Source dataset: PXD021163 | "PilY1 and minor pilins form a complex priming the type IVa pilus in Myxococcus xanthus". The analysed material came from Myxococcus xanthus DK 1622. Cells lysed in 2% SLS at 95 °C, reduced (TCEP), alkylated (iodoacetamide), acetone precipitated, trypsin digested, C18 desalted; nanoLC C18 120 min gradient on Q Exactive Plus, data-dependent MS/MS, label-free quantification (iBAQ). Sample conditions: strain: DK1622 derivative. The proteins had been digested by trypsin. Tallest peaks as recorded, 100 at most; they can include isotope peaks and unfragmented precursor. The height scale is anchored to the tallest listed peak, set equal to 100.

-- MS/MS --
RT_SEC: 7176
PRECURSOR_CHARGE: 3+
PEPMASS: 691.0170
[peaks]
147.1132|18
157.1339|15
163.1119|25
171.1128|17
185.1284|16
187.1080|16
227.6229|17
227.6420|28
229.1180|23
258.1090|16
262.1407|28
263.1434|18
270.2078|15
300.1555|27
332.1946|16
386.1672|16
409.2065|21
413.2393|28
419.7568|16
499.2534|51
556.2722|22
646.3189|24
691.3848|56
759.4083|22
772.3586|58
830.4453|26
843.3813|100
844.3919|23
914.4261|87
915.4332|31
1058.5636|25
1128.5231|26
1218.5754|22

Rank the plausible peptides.
1. AGEQLFLALDVAASEFFDK [99%]

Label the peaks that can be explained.
147.1132 y1 | 262.1407 y2 | 409.2065 y3 | 556.2722 y4 | 772.3586 y6 | 843.3813 y7 | 914.4261 y8 | 1128.5231 y10 | 258.1090 b3 | 386.1672 b4 | 499.2534 b5 | 646.3189 b6 | 759.4083 b7 | 830.4453 b8 | 1058.5636 b10 | 157.1339 internal LA-CO | 171.1128 internal VA | 185.1284 internal LA | 229.1180 internal LD | 300.1555 internal ALD | 332.1946 internal FLA | 413.2393 internal LALD | 844.3919 y7 13C | 915.4332 y8 13C

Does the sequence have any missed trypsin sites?
No missed sites.